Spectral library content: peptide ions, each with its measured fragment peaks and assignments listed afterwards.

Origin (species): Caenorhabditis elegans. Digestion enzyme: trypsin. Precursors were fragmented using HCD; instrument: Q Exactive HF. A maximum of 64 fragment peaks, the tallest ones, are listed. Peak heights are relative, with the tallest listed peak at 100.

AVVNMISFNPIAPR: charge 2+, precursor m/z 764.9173
120.081, int 13 (imm. F)
130.066, int 5
136.076, int 19
141.066, int 5
143.118, int 26 (a2)
147.113, int 7
158.093, int 13 (y1-NH3)
171.113, int 43 (b2)
175.119, int 47 (y1)
186.088, int 13
197.129, int 14
201.124, int 26 (int IS)
214.118, int 31 (int VN)
215.139, int 38
218.097, int 6 (int NM-CO)
225.123, int 16
228.691, int 6
229.118, int 13
243.134, int 15
246.090, int 13 (int NM)
270.182, int 7 (b3)
272.171, int 40 (y2)
328.134, int 5
339.167, int 28
339.203, int 5
343.208, int 17 (y3)
345.159, int 20 (int VNM)
357.176, int 5
359.175, int 5 (int NMI)
381.179, int 11
384.224, int 19 (b4)
399.184, int 14
410.203, int 7
471.184, int 11
485.305, int 29
498.251, int 6
515.265, int 14 (b5)
521.251, int 6
522.254, int 17
524.248, int 7
553.348, int 27 (y5)
667.388, int 17 (y6)
671.318, int 22
672.318, int 24
713.402, int 16
770.384, int 28
800.429, int 16
814.456, int 22 (y7)
815.447, int 6
869.450, int 7
870.456, int 15
901.487, int 100 (y8)
913.509, int 5
984.483, int 11
985.484, int 18
1012.576, int 17
1014.575, int 61 (y9)
1099.509, int 7
1100.525, int 31
1145.631, int 10
1171.542, int 18
1259.649, int 25 (y11)
1285.593, int 23
1286.576, int 5
Confidence: 0.99